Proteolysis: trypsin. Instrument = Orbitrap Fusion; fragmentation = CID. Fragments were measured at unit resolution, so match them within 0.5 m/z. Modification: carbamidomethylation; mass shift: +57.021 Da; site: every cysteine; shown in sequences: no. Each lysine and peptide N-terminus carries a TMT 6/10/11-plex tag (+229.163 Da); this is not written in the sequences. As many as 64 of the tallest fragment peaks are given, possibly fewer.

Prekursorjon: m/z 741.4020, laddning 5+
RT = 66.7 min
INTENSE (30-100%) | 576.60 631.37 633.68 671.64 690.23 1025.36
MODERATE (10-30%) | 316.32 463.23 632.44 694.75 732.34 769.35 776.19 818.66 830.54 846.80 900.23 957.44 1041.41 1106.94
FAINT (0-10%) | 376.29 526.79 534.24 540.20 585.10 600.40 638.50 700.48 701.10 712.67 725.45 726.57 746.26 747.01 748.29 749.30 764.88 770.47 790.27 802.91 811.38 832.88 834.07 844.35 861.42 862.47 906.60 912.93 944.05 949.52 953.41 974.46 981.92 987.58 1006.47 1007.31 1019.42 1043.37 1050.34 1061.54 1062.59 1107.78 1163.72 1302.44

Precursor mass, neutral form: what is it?
The expression (m/z − 1.00728) × 5 evaluates to 3701.974 Da.

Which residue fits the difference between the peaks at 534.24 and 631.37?
Spacing 97.13 -> proline (P), residue mass 97.05.

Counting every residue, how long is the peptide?
Number of residues: 29.

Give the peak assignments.
376.29 -> y1 +K, 463.23 -> y2 +S, 534.24 -> y3 +A, 631.37 -> y4 +P, 316.32 -> y4²⁺, 987.58 -> y7 +ENL, 690.23 -> y10²⁺ +YDL, 846.80 -> y13²⁺ +SLL, 526.79 -> b7²⁺, 576.60 -> b8²⁺ +V, 633.68 -> b9²⁺ +N, 818.66 -> b13²⁺, 900.23 -> b14²⁺ +Y, 957.44 -> b15²⁺ +N, 1006.47 -> b16²⁺ +V, 1302.44 -> b21²⁺, 1041.41 -> b17-H2O²⁺ or b17-NH3²⁺, 1106.94 -> y18²⁺ or b18²⁺, 632.44 -> y4 13C

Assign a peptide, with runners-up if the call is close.
RVYGSFLVNPESGYNVSLLYDLENLPASK 98%